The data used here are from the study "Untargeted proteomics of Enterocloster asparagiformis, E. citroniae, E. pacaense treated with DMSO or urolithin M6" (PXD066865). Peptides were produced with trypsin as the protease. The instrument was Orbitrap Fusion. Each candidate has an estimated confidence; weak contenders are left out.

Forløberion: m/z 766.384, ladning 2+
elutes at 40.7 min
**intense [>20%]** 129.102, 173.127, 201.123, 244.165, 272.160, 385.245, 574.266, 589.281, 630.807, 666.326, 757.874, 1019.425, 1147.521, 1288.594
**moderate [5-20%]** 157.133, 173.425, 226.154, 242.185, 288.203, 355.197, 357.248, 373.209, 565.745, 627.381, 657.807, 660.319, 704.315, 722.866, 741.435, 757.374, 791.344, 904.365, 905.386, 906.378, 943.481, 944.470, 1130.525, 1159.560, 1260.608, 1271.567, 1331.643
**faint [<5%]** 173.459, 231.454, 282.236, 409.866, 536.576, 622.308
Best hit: SLAIKNNSDTDEPK [0.99]
Monoisotopic mass: 1530.7526 Da
Ion assignments:
  129.102 y1-H2O
  173.127 a2
  201.123 b2
  226.154 y2-H2O
  242.185 int IK
  244.165 y2
  272.160 b3
  355.197 y3-H2O
  357.248 a4
  373.209 y3
  385.245 b4
  565.745 y10-NH3++
  574.266 y10++
  589.281 y5
  627.381 b6
  630.807 y11++
  657.807 y12-NH3++
  666.326 y12++
  704.315 y6
  722.866 y13++
  741.435 b7
  757.374 parent-H2O++
  757.874 parent-NH3++
  791.344 y7
  905.386 y8
  943.481 b9
  1019.425 y9
  1147.521 y10
  1159.560 b11
  1260.608 y11
  1271.567 b12-NH3
  1288.594 b12
  1331.643 y12